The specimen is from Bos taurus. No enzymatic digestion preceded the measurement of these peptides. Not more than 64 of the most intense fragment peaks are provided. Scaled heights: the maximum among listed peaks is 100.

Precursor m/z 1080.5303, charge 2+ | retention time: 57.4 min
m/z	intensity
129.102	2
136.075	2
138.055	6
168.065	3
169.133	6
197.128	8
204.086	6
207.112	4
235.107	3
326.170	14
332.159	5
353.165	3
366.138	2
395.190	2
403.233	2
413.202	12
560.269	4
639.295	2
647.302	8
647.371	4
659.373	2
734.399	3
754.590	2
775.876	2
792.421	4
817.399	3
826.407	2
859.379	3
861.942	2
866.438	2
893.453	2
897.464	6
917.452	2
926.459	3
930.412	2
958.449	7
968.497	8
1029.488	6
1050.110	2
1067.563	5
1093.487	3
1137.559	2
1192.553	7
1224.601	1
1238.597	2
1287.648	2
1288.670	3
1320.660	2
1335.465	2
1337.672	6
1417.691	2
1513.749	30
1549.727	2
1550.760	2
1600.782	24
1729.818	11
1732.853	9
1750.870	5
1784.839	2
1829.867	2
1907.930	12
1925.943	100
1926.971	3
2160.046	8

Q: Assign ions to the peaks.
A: 647.371 is y7, 734.399 is y8, 897.464 is y9, 968.497 is y10, 1067.563 is y11, 1287.648 is y13, 1513.749 is y15, 1600.782 is y16, 1729.818 is y17, 1925.943 is y19, 235.107 is b2, 332.159 is b3, 560.269 is b5, 647.302 is b6, 930.412 is b9, 1093.487 is b10, 1192.553 is b11, 1907.930 is y19-H2O, 207.112 is a2, 2160.046 is precursor, 169.133 is internal PV-CO, 197.128 is internal PV, 326.170 is internal PVE, 413.202 is internal PVES, 639.295 is internal PVESPE, 136.075 is Imm-Y

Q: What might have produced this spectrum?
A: AYPVESPEGYVAYSKAATVTG, 0.99